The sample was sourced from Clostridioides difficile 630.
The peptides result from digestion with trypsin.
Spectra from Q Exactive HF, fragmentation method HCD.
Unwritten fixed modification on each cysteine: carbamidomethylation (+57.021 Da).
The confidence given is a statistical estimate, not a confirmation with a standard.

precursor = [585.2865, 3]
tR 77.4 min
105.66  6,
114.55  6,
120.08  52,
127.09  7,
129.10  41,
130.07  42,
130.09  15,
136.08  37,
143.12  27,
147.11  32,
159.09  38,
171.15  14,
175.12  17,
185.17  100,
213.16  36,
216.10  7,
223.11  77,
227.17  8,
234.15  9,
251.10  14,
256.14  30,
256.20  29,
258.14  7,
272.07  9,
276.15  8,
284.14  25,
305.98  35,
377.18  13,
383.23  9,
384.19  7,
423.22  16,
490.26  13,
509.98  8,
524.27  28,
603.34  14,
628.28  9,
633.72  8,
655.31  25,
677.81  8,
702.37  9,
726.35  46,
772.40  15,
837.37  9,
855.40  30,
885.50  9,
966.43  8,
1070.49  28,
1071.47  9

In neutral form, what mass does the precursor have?
Subtract 1.00728 from the m/z and multiply the result by 3: 1752.838 Da.

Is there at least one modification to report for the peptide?
No, nothing to report.

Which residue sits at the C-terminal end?
K = lysine.

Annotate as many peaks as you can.
147.11 y1, 276.15 y2, 423.22 y3, 524.27 y4, 655.31 y5, 726.35 y6, 855.40 y7, 1070.49 y9, 213.16 b2, 129.10 y1-H2O, 130.09 y1-NH3, 258.14 y2-H2O, 837.37 y7-H2O, 966.43 y8-NH3, 383.23 b4-H2O, 185.17 a2, 216.10 int. SQ, 256.14 int. PW-CO, 284.14 int. PW, 628.28 int. PWSQE, 120.08 immonium F, 159.09 immonium W

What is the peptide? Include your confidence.
LVSTPWSQEAMTFEK
How sure: 0.99

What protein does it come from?
Stage IV sporulation protein A (spoIVA, Q182W3), residues 116 to 130.

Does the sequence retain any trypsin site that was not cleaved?
Missed sites: 0.